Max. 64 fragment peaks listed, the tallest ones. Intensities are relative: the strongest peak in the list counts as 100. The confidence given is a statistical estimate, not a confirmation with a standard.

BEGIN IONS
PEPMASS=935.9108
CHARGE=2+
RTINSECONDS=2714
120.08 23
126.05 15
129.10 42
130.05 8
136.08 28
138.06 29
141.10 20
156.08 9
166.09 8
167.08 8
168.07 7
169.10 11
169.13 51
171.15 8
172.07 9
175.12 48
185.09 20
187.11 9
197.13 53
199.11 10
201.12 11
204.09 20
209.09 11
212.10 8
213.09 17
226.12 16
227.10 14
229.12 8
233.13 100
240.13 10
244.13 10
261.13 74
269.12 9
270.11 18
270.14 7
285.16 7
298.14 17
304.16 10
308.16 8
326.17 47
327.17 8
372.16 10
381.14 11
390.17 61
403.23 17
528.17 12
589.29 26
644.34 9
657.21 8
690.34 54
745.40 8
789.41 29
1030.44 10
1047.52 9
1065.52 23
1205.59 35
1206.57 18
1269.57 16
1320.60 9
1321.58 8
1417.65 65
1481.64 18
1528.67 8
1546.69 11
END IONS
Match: M(ox)IEPDGM(ox)EFVTGEVER - 0.99
Modifications: oxidation on M1 and oxidation on M7; Monoisotopic mass: 1869.8125 Da; Precursor mass error: -2.9 ppm; Backbone bonds with an ion: 10 of 15; Protein match: Uncharacterized protein (NFIA_057880, A1DNR7); Residues: 27-42; Residues the ladder does not order: M1-I2, P4-D5, G6-M7, E8-F9, G12-E13
Assignments:
y1+	175.12
y2+	304.16
y3+	403.23
y5+	589.29
y6+	690.34
y7+	789.41
y9+	1065.52
y11+	1269.57
y13+	1481.64
b2+	261.13
b3+	390.17
y13-CH4SO+	1417.65
b2-CH4SO+	197.13
b3-CH4SO+	326.17
b3-H2O+	372.16
a2+	233.13
int PDG	270.11
Imm-F	120.08

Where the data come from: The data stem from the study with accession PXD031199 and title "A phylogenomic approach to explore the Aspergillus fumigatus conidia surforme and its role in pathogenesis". Protein digestion was performed with trypsin. Spectra from Q Exactive HF.